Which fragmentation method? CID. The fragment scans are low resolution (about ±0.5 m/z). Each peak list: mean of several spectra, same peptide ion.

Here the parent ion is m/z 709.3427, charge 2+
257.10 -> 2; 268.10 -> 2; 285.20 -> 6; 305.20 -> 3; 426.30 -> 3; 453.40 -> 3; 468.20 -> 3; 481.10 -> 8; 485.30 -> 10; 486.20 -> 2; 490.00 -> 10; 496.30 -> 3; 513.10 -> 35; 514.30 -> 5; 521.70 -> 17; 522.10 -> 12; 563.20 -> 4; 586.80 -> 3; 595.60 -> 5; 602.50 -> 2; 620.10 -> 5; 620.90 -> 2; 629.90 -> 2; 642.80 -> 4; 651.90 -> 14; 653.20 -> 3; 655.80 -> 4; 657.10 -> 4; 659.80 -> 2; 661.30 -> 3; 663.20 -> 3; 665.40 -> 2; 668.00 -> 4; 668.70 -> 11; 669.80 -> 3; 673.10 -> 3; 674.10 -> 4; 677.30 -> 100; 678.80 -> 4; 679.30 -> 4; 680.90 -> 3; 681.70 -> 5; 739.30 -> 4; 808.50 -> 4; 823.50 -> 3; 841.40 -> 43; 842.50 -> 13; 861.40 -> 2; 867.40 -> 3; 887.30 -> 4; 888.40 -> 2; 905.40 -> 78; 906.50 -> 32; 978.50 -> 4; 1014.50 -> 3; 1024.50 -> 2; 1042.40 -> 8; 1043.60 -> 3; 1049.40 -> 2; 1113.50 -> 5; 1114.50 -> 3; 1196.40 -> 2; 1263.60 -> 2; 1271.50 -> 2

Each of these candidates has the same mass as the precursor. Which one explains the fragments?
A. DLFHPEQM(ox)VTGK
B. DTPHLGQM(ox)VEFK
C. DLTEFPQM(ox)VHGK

Selected: A, DLFHPEQM(ox)VTGK. Ion matches (b and y): 15 for A, 6 for B and 5 for C.

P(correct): 99%
Labelled peaks:
305.20,y3
485.30,a4
513.10,b4
521.70,y9++
651.90,y11++
661.30,y6-H2O
679.30,y6
739.30,b6
808.50,y7
867.40,b7
887.30,y8-H2O
905.40,y8
906.50,y8 isotope
1014.50,b8
1024.50,y9-H2O
1042.40,y9
1043.60,y9 isotope
1113.50,b9
1114.50,b9 isotope
1271.50,b11